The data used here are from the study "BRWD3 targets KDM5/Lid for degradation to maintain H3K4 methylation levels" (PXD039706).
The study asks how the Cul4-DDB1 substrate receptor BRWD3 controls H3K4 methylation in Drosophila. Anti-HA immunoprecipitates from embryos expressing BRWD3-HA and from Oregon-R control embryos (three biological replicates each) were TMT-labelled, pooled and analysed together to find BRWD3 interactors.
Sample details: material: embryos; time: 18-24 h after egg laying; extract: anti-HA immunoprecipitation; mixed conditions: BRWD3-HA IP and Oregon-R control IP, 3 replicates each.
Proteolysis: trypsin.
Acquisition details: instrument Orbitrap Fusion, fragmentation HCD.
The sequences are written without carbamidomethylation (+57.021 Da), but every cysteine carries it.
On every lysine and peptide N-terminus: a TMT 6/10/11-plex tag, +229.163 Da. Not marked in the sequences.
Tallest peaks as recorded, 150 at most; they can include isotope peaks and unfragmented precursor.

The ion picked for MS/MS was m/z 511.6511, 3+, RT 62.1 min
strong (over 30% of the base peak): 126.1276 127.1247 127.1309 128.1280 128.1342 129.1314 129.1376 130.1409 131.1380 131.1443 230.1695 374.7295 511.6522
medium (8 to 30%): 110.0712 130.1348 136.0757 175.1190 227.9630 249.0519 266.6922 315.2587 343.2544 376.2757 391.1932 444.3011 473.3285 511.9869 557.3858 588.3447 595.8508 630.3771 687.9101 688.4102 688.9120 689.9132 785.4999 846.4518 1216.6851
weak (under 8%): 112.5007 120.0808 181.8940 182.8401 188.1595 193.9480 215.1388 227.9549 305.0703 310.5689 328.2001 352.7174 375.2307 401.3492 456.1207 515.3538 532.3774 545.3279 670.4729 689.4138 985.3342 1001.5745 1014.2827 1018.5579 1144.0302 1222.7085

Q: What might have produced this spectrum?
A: LTLLDTDRK
Estimated probability: 0.99

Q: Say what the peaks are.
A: reporter at 131.1380; cleaved tag at 230.1695; reporter at 131.1443; prec³⁺ at 511.6522; reporter at 127.1309; y4²⁺ at 374.7295; reporter at 126.1276; reporter at 129.1376; reporter at 127.1247; reporter at 129.1314; reporter at 130.1409; reporter at 128.1280; reporter at 128.1342; b5 at 785.4999; reporter at 130.1348; y1 at 376.2757; b2 at 444.3011; b3 at 557.3858; y2²⁺ at 266.6922; prec³⁺ isotope at 511.9869; b1 at 343.2544; y5-NH3 at 846.4518; y8²⁺ at 595.8508; a1 at 315.2587; y3-NH3 at 630.3771; b4 at 670.4729; internal-TL at 215.1388; y7²⁺ at 545.3279; b7 at 1001.5745; y2 at 532.3774; y2-NH3 at 515.3538; y4²⁺ isotope at 375.2307

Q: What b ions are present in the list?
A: b1, b2, b3, b4, b5 and b7.

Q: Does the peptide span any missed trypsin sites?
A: After R8; 1 in total.

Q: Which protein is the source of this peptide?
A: Bent, isoform F (bt, D1YSG0), residues 3260 to 3268.